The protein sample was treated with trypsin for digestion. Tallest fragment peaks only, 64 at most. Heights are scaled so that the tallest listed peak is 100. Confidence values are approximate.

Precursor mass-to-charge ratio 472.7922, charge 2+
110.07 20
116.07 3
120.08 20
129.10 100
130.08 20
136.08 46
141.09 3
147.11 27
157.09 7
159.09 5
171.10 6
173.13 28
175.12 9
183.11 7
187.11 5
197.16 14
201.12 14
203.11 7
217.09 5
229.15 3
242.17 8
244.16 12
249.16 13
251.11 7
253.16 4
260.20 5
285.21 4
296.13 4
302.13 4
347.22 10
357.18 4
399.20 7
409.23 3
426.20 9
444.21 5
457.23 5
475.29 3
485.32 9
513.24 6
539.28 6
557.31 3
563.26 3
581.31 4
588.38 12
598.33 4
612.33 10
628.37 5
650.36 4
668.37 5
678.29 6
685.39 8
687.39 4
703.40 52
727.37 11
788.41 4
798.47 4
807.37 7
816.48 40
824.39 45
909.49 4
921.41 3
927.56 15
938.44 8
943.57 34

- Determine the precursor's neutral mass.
  943.570 Da, obtained as 2 × (m/z − 1.00728).

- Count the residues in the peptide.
  8 residues in total.

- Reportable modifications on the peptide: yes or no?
  No reportable modification.

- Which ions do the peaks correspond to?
  147.11 -> y1, 260.20 -> y2, 347.22 -> y3, 475.29 -> y4, 588.38 -> y5, 703.40 -> y6, 816.48 -> y7, 685.39 -> b6, 798.47 -> b7, 129.10 -> y1-H2O, 668.37 -> b6-NH3, 444.21 -> int. DLQS

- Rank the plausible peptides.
  KIDLQSIK (near certain)
Likely also present: IYSLNPDVNHDK/3 at m/z 472.24, with 399.20 -> y3, 513.24 -> y4, 824.39 -> y7, 938.44 -> y8